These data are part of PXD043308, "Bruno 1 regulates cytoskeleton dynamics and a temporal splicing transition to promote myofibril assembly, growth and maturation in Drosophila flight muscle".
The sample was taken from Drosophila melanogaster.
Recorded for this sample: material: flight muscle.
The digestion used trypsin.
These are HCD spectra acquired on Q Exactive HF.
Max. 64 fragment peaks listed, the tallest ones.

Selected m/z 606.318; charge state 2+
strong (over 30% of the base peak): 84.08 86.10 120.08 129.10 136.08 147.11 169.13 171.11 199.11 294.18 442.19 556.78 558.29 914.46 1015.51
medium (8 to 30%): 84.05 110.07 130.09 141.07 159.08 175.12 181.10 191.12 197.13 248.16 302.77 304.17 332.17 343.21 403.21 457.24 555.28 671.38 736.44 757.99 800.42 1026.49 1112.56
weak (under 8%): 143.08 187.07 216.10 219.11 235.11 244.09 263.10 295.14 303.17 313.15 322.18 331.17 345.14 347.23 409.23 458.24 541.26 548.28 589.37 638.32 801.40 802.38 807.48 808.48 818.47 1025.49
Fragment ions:
- 147.11: y1 +K
- 294.18: y2 +F
- 457.24: y3 +Y
- 558.29: y4 +T
- 671.38: y5 +I
- 800.42: y6 +E
- 914.46: y7 +N
- 1015.51: y8 +T
- 1112.56: y9 +P
- 556.78: y9^2
- 197.13: b2 +VP
- 541.26: b5 +TNE
- 129.10: y1-18
- 130.09: y1-17
- 169.13: a2
- 171.11: int. PT-28
- 181.10: int. PT-18
- 199.11: int. PT
- 216.10: int. TN
- 244.09: int. NE
- 295.14: int. PTN-18
- 313.15: int. PTN
- 345.14: int. TNE
- 442.19: int. PTNE
- 555.28: int. PTNEI
- 84.05: E-18 immonium
- 84.08: K-17 immonium
- 86.10: L/I immonium
- 120.08: F immonium
- 136.08: Y immonium
Best candidate: VPTNEITYFK
Conf.: 99%
Competing matches: none found
Modifications: none
Elemental formula: C57H86N12O17
Theoretical neutral mass: 1210.6234 Da
Matched intensity: 75%
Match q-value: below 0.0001
Protein: Presequence protease, mitochondrial (CG3107, Q9V9E3)
Residues: 614-623
Protein's organism: Drosophila melanogaster
Precursor neutral mass: 1210.621 Da
Order not shown by the fragments: none